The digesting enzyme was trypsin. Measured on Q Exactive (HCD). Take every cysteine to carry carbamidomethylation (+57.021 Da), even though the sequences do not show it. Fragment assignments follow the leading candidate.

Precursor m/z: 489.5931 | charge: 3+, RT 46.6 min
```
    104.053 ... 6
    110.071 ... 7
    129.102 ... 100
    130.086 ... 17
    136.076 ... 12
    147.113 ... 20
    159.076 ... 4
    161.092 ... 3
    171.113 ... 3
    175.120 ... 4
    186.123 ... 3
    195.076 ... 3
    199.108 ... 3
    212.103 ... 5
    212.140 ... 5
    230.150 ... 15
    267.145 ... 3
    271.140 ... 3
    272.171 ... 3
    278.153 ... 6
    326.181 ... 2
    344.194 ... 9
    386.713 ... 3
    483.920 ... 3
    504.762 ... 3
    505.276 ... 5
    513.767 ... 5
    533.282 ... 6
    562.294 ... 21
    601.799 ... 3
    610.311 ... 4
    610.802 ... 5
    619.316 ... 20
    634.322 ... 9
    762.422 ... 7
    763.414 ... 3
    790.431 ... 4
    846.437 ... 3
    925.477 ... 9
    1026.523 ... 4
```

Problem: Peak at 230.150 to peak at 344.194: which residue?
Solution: Peak-to-peak difference 114.044; matches asparagine (N), residue mass 114.043.

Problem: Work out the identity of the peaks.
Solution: 147.113 y1 +K | 278.153 y2 +M | 505.276 y4 +NL | 634.322 y5 +E | 762.422 y6 +K | 925.477 y7 +Y | 1026.523 y8 +T | 513.767 y8++ | 562.294 y9++ +P | 619.316 y10++ +N | 230.150 b2 +TK | 344.194 b3 +N | 129.102 y1-H2O | 130.086 y1-NH3 | 504.762 y8-H2O++ | 610.311 y10-H2O++ | 610.802 y10-NH3++ | 212.140 b2-H2O | 326.181 b3-H2O | 483.920 precursor-NH3+++ | 171.113 int. PT-CO | 199.108 int. PT | 212.103 int. NP | 104.053 imm(M) | 136.076 imm(Y)

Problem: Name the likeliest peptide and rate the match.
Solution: TKNPTYKENLMK
ID confidence: near certain, 99%
Other candidates: nothing close

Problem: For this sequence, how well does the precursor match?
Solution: Calc. m/z 489.5939, error -1.7 ppm.

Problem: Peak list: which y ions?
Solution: y1, y2, y4, y5, y6, y7, y8, y9 and y10.

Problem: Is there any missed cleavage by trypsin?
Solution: Yes, 2: after K2 and K7.

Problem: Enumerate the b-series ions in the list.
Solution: b2 and b3.